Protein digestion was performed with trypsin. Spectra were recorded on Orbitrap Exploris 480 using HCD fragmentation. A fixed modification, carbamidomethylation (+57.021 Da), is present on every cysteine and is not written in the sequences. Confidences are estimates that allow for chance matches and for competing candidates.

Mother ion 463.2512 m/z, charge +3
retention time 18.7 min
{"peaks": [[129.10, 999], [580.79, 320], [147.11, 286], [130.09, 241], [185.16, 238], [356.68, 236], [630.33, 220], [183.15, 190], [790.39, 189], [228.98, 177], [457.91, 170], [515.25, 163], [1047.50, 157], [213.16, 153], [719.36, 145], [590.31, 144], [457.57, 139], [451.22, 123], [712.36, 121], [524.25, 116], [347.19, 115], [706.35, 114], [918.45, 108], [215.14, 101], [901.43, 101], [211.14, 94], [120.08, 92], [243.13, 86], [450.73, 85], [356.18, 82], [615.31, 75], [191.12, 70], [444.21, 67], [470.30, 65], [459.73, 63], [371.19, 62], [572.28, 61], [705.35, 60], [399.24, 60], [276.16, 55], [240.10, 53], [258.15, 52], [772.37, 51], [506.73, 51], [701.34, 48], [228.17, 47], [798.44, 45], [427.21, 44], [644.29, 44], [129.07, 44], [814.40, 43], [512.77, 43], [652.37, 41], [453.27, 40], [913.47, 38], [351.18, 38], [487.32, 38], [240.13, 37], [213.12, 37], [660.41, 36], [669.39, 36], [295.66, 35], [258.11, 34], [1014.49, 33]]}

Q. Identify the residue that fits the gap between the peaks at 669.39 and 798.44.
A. Subtraction gives 129.05, which matches the residue mass of glutamate (E) (129.04).

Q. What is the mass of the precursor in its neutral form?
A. The m/z less the proton mass (1.00728), all multiplied by 3, is 1386.732 Da.

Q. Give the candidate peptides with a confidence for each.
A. KVLEQAEKDAEK
How sure: confident
Alternative assignments: -

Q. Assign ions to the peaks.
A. 147.11 -> y1; 276.16 -> y2; 347.19 -> y3; 590.31 -> y5; 295.66 -> y5++; 719.36 -> y6; 790.39 -> y7; 918.45 -> y8; 459.73 -> y8++; 1047.50 -> y9; 524.25 -> y9++; 580.79 -> y10++; 630.33 -> y11++; 228.17 -> b2; 470.30 -> b4; 669.39 -> b6; 798.44 -> b7; 129.10 -> y1-H2O; 130.09 -> y1-NH3; 258.15 -> y2-H2O; 444.21 -> y4-H2O; 351.18 -> y6-H2O++; 901.43 -> y8-NH3; 450.73 -> y8-H2O++; 451.22 -> y8-NH3++; 515.25 -> y9-H2O++; 572.28 -> y10-NH3++; 211.14 -> b2-NH3; 453.27 -> b4-NH3; 652.37 -> b6-NH3; 512.77 -> b9-NH3++; 457.57 -> p-NH3+++; 185.16 -> internal VL-CO; 213.16 -> internal VL; 215.14 -> internal LE-CO; 240.10 -> internal EQ-H2O; 243.13 -> internal LE; 258.11 -> internal EQ; 371.19 -> internal LEQ; 457.91 -> p-NH3+++ 13C

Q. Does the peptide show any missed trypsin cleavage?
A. 2 found, after K1 and K8.

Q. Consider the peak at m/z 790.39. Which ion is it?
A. m/z 790.39 is assigned as y7, that is, the last 7 residues (AEKDAEK), charge 1+.

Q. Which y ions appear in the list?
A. y1, y2, y3, y5, y6, y7, y8, y9, y10 and y11.

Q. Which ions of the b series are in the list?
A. b2, b4, b6 and b7.